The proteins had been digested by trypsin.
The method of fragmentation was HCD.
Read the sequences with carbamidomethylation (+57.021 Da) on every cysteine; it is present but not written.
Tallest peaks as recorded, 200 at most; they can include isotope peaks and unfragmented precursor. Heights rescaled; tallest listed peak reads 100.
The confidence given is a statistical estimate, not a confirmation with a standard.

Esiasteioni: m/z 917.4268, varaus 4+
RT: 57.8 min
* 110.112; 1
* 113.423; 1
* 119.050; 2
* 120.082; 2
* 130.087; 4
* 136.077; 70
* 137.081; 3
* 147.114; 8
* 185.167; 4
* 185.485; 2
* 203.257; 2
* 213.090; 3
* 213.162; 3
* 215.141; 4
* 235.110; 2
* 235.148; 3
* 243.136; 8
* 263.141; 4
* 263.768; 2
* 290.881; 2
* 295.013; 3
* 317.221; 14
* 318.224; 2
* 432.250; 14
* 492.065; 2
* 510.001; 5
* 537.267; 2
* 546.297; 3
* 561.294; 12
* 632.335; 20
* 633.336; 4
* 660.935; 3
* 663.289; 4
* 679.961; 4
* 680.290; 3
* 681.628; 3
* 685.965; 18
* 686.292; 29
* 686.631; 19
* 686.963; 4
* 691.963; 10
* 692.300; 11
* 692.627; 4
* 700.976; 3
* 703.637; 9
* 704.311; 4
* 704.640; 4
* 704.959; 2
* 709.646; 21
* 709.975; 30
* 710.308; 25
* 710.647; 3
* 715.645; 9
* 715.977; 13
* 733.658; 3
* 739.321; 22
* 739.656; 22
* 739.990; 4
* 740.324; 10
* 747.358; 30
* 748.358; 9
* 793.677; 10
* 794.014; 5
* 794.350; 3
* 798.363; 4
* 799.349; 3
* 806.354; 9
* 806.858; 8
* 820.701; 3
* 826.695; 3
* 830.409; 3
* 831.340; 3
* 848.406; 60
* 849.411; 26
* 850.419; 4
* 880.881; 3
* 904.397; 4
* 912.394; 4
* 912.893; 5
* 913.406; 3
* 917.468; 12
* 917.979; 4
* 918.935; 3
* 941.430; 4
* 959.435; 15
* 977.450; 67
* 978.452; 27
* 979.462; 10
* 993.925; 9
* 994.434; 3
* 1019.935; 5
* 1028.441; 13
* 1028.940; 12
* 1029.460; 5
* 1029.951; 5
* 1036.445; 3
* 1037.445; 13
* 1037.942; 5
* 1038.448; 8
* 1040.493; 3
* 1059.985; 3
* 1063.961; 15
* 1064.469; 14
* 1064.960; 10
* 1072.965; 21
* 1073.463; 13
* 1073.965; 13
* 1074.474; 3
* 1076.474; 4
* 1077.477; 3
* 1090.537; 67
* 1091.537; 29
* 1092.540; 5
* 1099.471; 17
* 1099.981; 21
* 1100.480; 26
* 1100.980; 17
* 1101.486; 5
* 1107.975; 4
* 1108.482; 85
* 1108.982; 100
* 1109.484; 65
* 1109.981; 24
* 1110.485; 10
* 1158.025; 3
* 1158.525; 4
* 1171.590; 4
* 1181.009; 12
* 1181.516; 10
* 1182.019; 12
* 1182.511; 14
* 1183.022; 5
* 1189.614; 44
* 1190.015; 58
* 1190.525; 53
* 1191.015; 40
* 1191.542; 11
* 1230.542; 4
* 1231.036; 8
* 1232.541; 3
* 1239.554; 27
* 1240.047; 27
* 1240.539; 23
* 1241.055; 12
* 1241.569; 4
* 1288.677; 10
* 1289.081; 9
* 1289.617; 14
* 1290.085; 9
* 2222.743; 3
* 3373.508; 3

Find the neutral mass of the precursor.
Evaluating 4 × (m/z − 1.00728) gives 3665.678 Da.

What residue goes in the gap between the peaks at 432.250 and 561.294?
It works out to 129.044, which fits glutamate (E) (residue mass 129.043).

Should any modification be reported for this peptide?
Yes, as follows: oxidation on M13.

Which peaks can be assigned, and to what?
147.114 y1 | 317.221 y3 | 432.250 y4 | 561.294 y5 | 632.335 y6 | 747.358 y7 | 848.406 y8 | 977.450 y9 | 1090.537 y10 | 1189.614 y11 | 1288.677 y12 | 546.297 b5 | 1040.493 b11 | 806.354 b16++ | 912.394 b18++ | 993.925 b19++ | 1037.445 b20++ | 691.963 b20+++ | 1072.965 b21++ | 715.645 b21+++ | 1108.482 b22++ | 739.321 b22+++ | 1190.015 b23++ | 793.677 b23+++ | 1239.554 b24++ | 826.695 b24+++ | 1289.081 b25++ | 130.087 y1-NH3 | 959.435 y9-H2O | 1171.590 y11-H2O | 1028.441 b20-H2O++ | 1063.961 b21-H2O++ | 1099.471 b22-H2O++ | 1181.009 b23-H2O++ | 1230.542 b24-H2O++ | 185.167 internal VI-CO | 213.090 internal DP | 213.162 internal VI | 215.141 internal IE-CO | 235.110 internal AY | 235.148 internal YV-CO | 243.136 internal IE | 263.141 internal YV | 120.082 imm F | 136.077 imm Y | 137.081 imm Y iso1 | 318.224 y3 iso1 | 633.336 y6 iso1 | 692.300 b20+++ iso1 | 715.977 b21+++ iso1 | 739.656 b22+++ iso1 | 739.990 b22+++ iso2 | 748.358 y7 iso1 | 794.014 b23+++ iso1 | 794.350 b23+++ iso2 | 806.858 b16++ iso1 | 849.411 y8 iso1 | 850.419 y8 iso2 | 912.893 b18++ iso1 | 978.452 y9 iso1 | 979.462 y9 iso2 | 994.434 b19++ iso1 | 1028.940 b20-H2O++ iso1 | 1037.942 b20++ iso1 | 1038.448 b20++ iso2 | 1064.469 b21-H2O++ iso1 | 1073.463 b21++ iso1 | 1073.965 b21++ iso2 | 1074.474 b21++ iso3 | 1091.537 y10 iso1 | 1092.540 y10 iso2 | 1099.981 b22-H2O++ iso1 | 1100.480 b22-H2O++ iso2 | 1100.980 b22-H2O++ iso3 | 1108.982 b22++ iso1 | 1109.484 b22++ iso2 | 1109.981 b22++ iso3 | 1181.516 b23-H2O++ iso1 | 1182.019 b23-H2O++ iso2 | 1182.511 b23-H2O++ iso3 | 1190.525 b23++ iso1 | 1231.036 b24-H2O++ iso1 | 1240.047 b24++ iso1 | 1240.539 b24++ iso2

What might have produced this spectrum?
FPTSLGGHGADAM[+15.9949]HTDPDYSAAYVVIETDAEDGIK
Estimated probability: 99%

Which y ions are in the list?
y1, y3, y4, y5, y6, y7, y8, y9, y10, y11 and y12.

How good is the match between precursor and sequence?
The theoretical value, m/z 917.4190, yields a relative error of +8.5 ppm.

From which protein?
Mitochondrial enolase superfamily member 1 (ENOSF1, Q7L5Y1), residues 16 to 50.

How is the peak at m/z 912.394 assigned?
The ion b18++ accounts for m/z 912.394: the first 18 residues (FPTSLGGHGADAMHTDPD), charge 2+.